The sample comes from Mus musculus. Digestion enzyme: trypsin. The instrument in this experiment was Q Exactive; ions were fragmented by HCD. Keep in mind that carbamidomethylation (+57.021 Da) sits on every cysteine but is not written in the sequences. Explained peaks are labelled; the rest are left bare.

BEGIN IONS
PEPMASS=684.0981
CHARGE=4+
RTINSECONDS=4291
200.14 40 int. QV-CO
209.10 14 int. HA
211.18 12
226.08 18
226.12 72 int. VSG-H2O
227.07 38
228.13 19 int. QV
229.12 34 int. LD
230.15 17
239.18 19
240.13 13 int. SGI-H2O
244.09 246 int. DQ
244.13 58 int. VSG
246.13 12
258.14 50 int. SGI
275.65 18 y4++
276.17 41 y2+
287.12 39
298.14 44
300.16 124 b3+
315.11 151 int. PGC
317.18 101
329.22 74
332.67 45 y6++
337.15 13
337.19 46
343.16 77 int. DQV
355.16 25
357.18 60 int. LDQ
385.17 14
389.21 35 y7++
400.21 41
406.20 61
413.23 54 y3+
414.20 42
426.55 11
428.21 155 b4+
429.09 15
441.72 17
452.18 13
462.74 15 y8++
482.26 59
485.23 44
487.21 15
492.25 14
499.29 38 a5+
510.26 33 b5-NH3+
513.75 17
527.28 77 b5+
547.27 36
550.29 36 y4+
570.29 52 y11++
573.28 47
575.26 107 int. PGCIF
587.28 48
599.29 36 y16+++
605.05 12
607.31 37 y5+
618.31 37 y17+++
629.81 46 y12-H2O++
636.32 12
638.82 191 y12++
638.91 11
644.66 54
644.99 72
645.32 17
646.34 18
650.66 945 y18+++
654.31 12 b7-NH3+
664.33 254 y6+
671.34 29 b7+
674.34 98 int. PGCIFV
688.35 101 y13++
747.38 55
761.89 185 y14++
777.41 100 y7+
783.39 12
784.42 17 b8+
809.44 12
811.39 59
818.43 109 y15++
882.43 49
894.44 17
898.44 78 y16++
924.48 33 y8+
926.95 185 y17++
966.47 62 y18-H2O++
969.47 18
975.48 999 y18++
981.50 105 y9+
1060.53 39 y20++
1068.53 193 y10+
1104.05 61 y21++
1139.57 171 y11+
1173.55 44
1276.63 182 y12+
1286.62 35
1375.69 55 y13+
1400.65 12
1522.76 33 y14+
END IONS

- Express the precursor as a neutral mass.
  2732.363 Da, calculated as (m/z − 1.00728) × 4.

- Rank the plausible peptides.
  ALDQVSGIPGCIFVHASGFIGGHHTR
Reliability: secure

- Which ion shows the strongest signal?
  m/z 975.48 is y18++: the last 18 residues (PGCIFVHASGFIGGHHTR), charge 2+.